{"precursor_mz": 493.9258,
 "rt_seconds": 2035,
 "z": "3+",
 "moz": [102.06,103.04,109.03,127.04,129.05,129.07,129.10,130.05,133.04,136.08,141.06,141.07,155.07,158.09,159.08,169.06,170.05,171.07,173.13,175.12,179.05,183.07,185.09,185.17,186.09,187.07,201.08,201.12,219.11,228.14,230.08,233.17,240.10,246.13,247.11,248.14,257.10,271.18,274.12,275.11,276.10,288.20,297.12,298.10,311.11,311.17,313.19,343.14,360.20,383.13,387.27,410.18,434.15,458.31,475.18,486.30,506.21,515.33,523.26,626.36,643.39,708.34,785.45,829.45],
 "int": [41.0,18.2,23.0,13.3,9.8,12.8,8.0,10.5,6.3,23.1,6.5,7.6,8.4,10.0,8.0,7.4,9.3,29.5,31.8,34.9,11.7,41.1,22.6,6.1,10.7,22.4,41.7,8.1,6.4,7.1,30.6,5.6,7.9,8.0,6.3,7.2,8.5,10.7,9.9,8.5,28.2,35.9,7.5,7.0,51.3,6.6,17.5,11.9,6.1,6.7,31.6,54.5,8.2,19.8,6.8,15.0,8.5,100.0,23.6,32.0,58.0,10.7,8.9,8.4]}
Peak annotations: 175.12 -> y1, 288.20 -> y2, 387.27 -> y3, 458.31 -> y4, 515.33 -> y5, 643.39 -> y6, 829.45 -> y8, 311.11 -> b2, 410.18 -> b3, 523.26 -> b4, 708.34 -> b6, 158.09 -> y1-17, 271.18 -> y2-17, 626.36 -> y6-17, 247.11 -> b2-64, 129.07 -> int GA, 159.08 -> int GE-28, 169.06 -> int GE-18, 186.09 -> int QG, 187.07 -> int GE, 228.14 -> int GAV, 360.20 -> int M(ox)VI, 102.06 -> Imm-E, 136.08 -> Imm-Y
Assignment: YM(ox)VIQGEQGAVIR 99%
Modifications: oxidation on M2 | Formula: C64H106N18O20S | Theoretical neutral mass: 1478.7551 Da | Bond coverage: 11 of 12 | Stretches of unproven order: Y1-M2

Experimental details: The study sought Arabidopsis apoplastic proteases that cleave bacterial flagellin at the C-terminus of the flg22 epitope. Proteins secreted into submerged culture medium were separated by native two-dimensional electrophoresis, active gel pieces were found with a fluorescence-quenching substrate and identified by in-gel digestion proteomics. Flagellin digests made with medium from wild-type and subtilase mutant plants were compared, and the leaf apoplast proteome was compared with the submerged culture medium proteome. The protease used was trypsin. Recorded with HCD fragmentation (instrument: Q Exactive).